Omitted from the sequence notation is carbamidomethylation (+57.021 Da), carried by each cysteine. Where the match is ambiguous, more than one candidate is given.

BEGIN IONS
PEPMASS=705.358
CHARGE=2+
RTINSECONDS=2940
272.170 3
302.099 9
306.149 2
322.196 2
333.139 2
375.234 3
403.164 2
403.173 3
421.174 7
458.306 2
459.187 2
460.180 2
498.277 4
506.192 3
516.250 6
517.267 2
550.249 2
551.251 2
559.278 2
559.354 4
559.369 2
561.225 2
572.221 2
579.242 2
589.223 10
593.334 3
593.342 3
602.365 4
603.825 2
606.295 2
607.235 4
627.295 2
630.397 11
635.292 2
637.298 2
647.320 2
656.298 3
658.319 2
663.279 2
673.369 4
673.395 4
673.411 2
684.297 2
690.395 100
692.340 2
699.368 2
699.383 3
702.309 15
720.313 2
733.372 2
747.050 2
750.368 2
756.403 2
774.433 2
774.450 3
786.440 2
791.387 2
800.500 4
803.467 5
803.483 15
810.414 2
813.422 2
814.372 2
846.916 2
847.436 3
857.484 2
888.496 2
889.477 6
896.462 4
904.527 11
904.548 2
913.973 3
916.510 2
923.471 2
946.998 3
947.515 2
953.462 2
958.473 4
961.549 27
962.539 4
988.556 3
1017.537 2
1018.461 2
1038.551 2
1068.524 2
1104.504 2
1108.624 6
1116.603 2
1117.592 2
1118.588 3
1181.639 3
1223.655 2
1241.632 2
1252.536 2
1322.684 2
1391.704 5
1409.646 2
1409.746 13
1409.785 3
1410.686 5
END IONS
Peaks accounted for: 302.10 is b3; 375.23 is y3; 421.17 is int(DFGT); 506.19 is b5; 579.24 is a6; 589.22 is b6-H2O; 593.34 is y5; 607.24 is b6; 673.37 is y6-NH3; 690.40 is y6; 702.31 is b7-H2O; 720.31 is b7; 786.44 is y7-NH3; 803.48 is y7; 904.53 is y8; 961.55 is y9; 1018.46 is b10-NH3; 1104.50 is b11-H2O; 1108.62 is y10; 1223.66 is y11
Peptide call: GQ(deam)DFGTIPFASIR, almost certain
Modifications: deamidation on Q2 | Elemental formula: C64H96N16O20 | Calculated monoisotopic mass: 1408.6987 Da | Bonds covered: 8 of 12 | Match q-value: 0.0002 | Order taken from the database: G1-Q2, F9-A10, S11-R13

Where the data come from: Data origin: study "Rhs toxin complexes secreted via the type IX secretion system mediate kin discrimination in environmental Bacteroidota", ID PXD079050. The sample was prepared from Chryseobacterium nematophagum. Sample conditions: material: culture supernatant (secreted proteins); time: overnight culture; extract: TCA precipitation. Peptides were produced with trypsin as the protease. MS instrument: timsTOF HT.